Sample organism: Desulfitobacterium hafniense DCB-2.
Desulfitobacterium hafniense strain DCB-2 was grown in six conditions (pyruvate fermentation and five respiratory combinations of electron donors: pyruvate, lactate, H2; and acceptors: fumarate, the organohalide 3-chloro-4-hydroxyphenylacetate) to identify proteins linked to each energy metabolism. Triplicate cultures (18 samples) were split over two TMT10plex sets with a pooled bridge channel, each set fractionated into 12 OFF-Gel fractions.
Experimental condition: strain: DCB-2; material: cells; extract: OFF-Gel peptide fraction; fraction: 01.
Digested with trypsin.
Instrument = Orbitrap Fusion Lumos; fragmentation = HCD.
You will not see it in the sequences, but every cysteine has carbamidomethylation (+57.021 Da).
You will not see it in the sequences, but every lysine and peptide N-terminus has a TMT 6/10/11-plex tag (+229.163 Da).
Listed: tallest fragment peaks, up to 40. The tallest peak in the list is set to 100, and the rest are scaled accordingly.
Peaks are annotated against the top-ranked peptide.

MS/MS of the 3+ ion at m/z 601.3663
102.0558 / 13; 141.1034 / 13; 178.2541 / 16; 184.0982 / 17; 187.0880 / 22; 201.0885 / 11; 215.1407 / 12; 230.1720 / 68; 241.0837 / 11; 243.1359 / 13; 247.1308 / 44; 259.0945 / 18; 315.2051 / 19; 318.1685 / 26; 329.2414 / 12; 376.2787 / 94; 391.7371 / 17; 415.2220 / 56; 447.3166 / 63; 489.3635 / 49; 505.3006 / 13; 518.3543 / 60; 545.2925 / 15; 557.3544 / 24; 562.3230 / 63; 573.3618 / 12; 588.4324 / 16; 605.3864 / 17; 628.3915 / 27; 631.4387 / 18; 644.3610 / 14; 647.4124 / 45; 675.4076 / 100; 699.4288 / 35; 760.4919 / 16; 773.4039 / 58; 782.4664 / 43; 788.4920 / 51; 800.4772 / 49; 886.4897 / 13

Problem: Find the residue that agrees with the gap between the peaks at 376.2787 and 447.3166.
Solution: Gap: 71.0379 | Match: alanine (A) | Residue mass: 71.0371

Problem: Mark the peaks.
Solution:
102.0558 → imm E
230.1720 → intact tag
329.2414 → b1
376.2787 → y1
415.2220 → int ATLE
447.3166 → y2
518.3543 → y3
557.3544 → b3
628.3915 → b4
631.4387 → y4
699.4288 → b5
782.4664 → b6-18
800.4772 → b6

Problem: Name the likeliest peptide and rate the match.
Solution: VVEAATLEELAAK (0.99)

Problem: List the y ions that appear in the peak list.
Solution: y1, y2, y3 and y4.

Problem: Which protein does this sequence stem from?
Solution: Fumarate reductase/succinate dehydrogenase flavoprotein domain protein (Dhaf_0232, B8G0N1), residues 394 to 406.